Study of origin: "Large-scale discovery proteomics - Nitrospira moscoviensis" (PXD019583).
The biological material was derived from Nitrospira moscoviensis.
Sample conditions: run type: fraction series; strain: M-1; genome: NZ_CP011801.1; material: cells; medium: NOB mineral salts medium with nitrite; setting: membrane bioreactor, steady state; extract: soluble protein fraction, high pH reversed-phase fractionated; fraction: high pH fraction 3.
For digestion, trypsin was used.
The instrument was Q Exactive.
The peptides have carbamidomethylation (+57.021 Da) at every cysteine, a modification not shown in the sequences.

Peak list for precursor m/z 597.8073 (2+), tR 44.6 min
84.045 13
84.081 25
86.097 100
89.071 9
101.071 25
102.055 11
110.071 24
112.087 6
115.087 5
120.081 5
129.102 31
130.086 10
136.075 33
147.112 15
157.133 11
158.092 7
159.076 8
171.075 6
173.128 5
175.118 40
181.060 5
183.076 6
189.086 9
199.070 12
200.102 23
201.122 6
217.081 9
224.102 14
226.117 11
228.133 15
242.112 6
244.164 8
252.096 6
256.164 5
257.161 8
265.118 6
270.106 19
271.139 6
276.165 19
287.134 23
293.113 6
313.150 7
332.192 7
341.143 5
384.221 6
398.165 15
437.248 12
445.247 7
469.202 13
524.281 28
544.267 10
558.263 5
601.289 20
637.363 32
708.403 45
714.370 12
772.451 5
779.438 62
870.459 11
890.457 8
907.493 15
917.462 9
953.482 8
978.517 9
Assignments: {"y1 +R": 175.118, "y3 +YV": 437.248, "y4 +S": 524.281, "y5 +L": 637.363, "y6 +A": 708.403, "y7 +A": 779.438, "y8 +Q": 907.493, "b2 +ES": 217.081, "y1-NH3": 158.092, "y2-NH3": 257.161, "y8-H2O^2": 445.247, "b2-H2O": 199.070, "b3-H2O": 270.106, "b4-H2O": 398.165, "b5-H2O": 469.202, "a1": 102.055, "a2": 189.086, "internal-SA": 159.076, "internal-LS-CO": 173.128, "internal-AQ": 200.102, "internal-LS": 201.122, "internal-AAL": 256.164, "internal-AQA": 271.139, "internal-SAQ": 287.134, "internal-QAAL": 384.221, "imm E-H2O": 84.045, "imm L/I": 86.097, "imm Q": 101.071, "imm R-NH3": 112.087, "imm Y": 136.075}
Top hit: ESAQAALSYVR
How sure: 99%
Other possibilities: nothing close
Chemical formula: C51H83N15O18
Calculated monoisotopic mass: 1193.6041 Da
Cleavages seen: 8 of 10
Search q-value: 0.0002
From protein: Lon protease (lon, A0A0K2GGH6)
Neutral mass: 1193.600 Da
Stretches of unproven order: E1-S2, Y9-V10